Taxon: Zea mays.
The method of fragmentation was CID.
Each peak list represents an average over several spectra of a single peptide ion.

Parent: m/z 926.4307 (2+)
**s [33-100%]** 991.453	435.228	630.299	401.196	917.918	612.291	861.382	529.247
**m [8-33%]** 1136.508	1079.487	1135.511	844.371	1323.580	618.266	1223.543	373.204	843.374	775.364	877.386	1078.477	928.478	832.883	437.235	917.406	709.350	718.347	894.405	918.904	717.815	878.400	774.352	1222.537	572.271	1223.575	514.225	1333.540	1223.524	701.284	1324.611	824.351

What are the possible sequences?
VSDVQTSGSPGEC(+57.02)IYPR, probability 99%

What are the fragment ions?
- 435.228: y3
- 894.405: y7
- 991.453: y8
- 1078.477: y9
- 1135.511: y10
- 1222.537: y11
- 1323.580: y12
- 401.196: b4
- 529.247: b5
- 630.299: b6
- 774.352: b8
- 861.382: b9
- 877.386: y7-NH3
- 717.815: y13-NH3²⁺
- 824.351: y15-H2O²⁺
- 612.291: b6-H2O
- 843.374: b9-H2O
- 373.204: a4
- 917.406: p-H2O²⁺
- 917.918: p-NH3²⁺
- 878.400: y7-NH3+i
- 1136.508: y10+i
- 1223.524: y11+i

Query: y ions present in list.
y3, y7, y8, y9, y10, y11 and y12.

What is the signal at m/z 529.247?
Assignment for m/z 529.247: b5, i.e. the first 5 residues (VSDVQ), charge 1+.

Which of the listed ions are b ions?
b4, b5, b6, b8 and b9.